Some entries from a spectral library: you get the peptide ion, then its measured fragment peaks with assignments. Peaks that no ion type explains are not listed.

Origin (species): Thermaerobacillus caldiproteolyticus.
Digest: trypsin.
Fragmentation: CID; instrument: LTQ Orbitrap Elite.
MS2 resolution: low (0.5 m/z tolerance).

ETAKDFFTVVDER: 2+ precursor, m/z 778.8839
    (304.09, 32) <y2+>
    (419.19, 6) <y3+>
    (518.24, 9) <y4+>
    (527.29, 17) <b5-H2O+>
    (545.24, 6) <b5+>
    (617.30, 10) <y5+>
    (628.67, 9) <y10++>
    (663.76, 8) <y11++>
    (674.33, 7) <b6-H2O+>
    (692.36, 7) <b6+>
    (714.47, 8) <y12++>
    (718.39, 19) <y6+>
    (719.43, 5) <y6+ 13C>
    (770.04, 100) <precursor-H2O++>
    (865.45, 19) <y7+>
    (866.56, 8) <y7+ 13C>
    (1012.54, 32) <y8+>
    (1013.56, 12) <y8+ 13C>
    (1021.53, 4) <b9-H2O+>
    (1127.54, 35) <y9+>
    (1128.56, 22) <y9+ 13C>
    (1138.61, 4) <b10+>
    (1235.60, 23) <b11-H2O+>
    (1253.58, 18) <b11+>
    (1254.62, 11) <b11+ 13C>
Assignment confidence: 99%

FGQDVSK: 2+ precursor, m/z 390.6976
    (147.10, 6) <y1+>
    (205.07, 8) <b2+>
    (234.13, 5) <y2+>
    (333.37, 20) <y3+ or b3+>
    (381.49, 100) <precursor-H2O++>
    (448.22, 10) <b4+ or y4+>
    (576.35, 16) <y5+>
    (577.33, 4) <y5+ 13C>
    (633.35, 23) <y6+>
Assignment confidence: 99%

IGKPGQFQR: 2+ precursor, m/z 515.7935
    (157.06, 2) <y1-H2O+>
    (175.03, 4) <y1+>
    (299.13, 5) <b3+>
    (366.87, 4) <y6++>
    (430.89, 17) <y7++>
    (459.27, 10) <y8++>
    (635.37, 3) <y5+>
    (732.39, 100) <y6+>
    (733.38, 36) <y6+ 13C>
    (856.50, 2) <b8+>
Assignment confidence: 99%

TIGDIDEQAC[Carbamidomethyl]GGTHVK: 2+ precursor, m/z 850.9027
    (387.18, 7) <b4+>
    (484.12, 5) <y4+>
    (500.34, 6) <b5+>
    (541.35, 6) <y5+>
    (598.29, 21) <y6+>
    (601.47, 6) <y11++>
    (615.40, 7) <b6+>
    (657.91, 15) <y12++>
    (726.28, 8) <b7-H2O+>
    (744.14, 100) <y14++ or b7+>
    (758.33, 28) <y7+>
    (759.43, 13) <y7+ 13C>
    (829.32, 38) <y8+>
    (830.27, 10) <y8+ 13C>
    (842.17, 15) <precursor-H2O++>
    (925.41, 6) <b9-H2O+>
    (939.42, 5) <y9-H2O+>
    (940.38, 9) <y9-NH3+>
    (943.44, 6) <b9+>
    (957.38, 25) <y9+>
    (958.42, 11) <y9+ 13C>
    (1086.50, 27) <y10+>
    (1087.52, 19) <y10+ 13C>
    (1184.55, 6) <y11-NH3+>
    (1201.50, 44) <y11+>
    (1202.45, 23) <y11+ 13C>
    (1314.58, 8) <y12+>
    (1315.54, 6) <y12+ 13C>
    (1455.47, 5) <b14+>
    (1486.64, 13) <y14+>
    (1487.63, 9) <y14+ 13C>
Assignment confidence: 99%